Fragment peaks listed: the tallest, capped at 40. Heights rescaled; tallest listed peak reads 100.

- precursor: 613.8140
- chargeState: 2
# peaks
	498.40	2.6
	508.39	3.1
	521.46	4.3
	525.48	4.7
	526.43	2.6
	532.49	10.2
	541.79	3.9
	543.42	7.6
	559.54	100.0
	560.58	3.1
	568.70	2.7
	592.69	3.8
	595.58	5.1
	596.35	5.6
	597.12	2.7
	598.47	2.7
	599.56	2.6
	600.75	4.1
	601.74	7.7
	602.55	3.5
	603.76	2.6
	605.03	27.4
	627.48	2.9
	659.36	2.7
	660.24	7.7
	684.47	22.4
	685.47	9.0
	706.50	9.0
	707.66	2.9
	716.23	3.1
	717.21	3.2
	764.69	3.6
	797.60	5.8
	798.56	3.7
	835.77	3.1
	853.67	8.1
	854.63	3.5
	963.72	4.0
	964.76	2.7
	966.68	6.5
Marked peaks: prec-18^2 at 605.03 | y6 at 684.47 | y6 isotope at 685.47 | b5 at 543.42 | y7 at 797.60 | b5-18 at 525.48 | y7 isotope at 798.56 | y5 at 627.48
Putative peptide: VDNTIGSFFAR 0.85
PTMs: none
Elemental formula: C55H83N15O17
Calculated monoisotopic mass: 1225.6091 Da
Bonds covered: 3 of 10
Measured neutral mass: 1225.613 Da
Stretches of unproven order: V1-T4, S7-R11

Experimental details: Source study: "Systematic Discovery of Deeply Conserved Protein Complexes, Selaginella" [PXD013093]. organism=Selaginella moellendorffii. Conditions of this sample: run type: fraction series; material: green tissue; extract: native protein extract, size exclusion chromatography; fraction: SEC fraction 06. Proteolytic enzyme: trypsin. The data come from Orbitrap Fusion Lumos. Fragment m/z values are accurate only to about 0.5.